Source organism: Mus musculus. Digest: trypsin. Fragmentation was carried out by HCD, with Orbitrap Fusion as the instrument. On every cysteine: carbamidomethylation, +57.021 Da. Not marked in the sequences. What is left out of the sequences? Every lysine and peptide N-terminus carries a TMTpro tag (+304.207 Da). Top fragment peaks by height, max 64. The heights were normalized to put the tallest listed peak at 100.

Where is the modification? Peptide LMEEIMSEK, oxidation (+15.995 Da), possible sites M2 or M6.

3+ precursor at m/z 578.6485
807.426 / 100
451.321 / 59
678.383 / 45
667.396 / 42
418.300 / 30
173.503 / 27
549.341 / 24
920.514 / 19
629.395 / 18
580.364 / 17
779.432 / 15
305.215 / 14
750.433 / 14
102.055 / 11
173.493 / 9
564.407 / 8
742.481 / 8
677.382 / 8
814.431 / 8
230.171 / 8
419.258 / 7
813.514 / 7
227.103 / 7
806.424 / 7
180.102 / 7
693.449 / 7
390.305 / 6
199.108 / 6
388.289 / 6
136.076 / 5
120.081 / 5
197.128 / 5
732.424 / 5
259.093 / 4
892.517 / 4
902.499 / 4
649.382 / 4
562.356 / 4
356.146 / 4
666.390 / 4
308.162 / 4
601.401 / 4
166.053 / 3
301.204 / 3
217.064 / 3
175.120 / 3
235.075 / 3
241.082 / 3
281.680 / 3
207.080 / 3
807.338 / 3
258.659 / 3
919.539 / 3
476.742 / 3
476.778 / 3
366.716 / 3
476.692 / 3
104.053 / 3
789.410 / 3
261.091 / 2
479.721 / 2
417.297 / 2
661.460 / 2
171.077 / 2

Checked against b2 at 549.341, b3 at 678.383 and b4 at 807.426: M6 fits, no fit for M2. M6 is the modified position, so the peptide reads LMEEIM(+15.99)SEK.

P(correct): 0.99
Annotation:
ion	m/z
y1 +K	451.321
y2 +E	580.364
y3 +S	667.396
y4 +M(+15.99)	814.431
b1 +L	418.300
b2 +M	549.341
b3 +E	678.383
b4 +E	807.426
b5 +I	920.514
y2-H2O	562.356
y2-H2O^2	281.680
y3-H2O	649.382
y4-CH4SO	750.433
b4-H2O	789.410
b5-H2O	902.499
a1	390.305
a4	779.432
a5	892.517
int(M(+15.99)S-CO)	207.080
int(M(+15.99)S-H2O)	217.064
int(M(+15.99)S)	235.075
int(EE-H2O)	241.082
int(EE)	259.093
int(ME)	261.091
imm(E)	102.055
imm(M)	104.053
intact tag	305.215